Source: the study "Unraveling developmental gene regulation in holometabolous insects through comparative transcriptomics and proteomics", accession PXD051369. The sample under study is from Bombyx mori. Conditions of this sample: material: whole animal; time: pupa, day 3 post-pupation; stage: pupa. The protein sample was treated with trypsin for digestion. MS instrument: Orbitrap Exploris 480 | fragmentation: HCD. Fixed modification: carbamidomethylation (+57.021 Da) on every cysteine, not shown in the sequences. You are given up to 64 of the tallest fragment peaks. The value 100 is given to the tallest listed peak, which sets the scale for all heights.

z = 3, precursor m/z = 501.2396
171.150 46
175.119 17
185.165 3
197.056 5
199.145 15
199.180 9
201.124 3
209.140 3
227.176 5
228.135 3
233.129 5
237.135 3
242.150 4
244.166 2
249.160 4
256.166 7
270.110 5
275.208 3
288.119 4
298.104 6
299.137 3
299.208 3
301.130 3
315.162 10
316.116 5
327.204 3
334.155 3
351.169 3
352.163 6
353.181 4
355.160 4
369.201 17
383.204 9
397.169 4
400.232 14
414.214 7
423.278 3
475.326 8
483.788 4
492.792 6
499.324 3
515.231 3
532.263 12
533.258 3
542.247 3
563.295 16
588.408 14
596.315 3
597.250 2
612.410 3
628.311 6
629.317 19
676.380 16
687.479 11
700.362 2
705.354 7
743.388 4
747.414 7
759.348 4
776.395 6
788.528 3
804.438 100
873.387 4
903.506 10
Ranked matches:
- LYHVDMNPYGHR, probability 99%
Mods: none
Calculated monoisotopic mass: 1500.6932 Da
Explained intensity: 19%
Bonds covered: 7 of 11
From protein: Glutathione transferase o1 (732973, Q1HPV9)
Species: Bombyx mori
Measured neutral mass: 1500.697 Da
Fragment annotation: 175.119 (y1) | 249.160 (a2) | 315.162 (y5^2) | 369.201 (y3) | 414.214 (b3) | 532.263 (y4) | 628.311 (b5) | 629.317 (y5) | 759.348 (b6) | 873.387 (b7)
Likely also present: VVGALYPQR (2+), giving 199.145 (b2) | 256.166 (b3) | 327.204 (b4) | 400.232 (y3) | 563.295 (y4) | 676.380 (y5) | 747.414 (y6) | 804.438 (y7) | 903.506 (y8)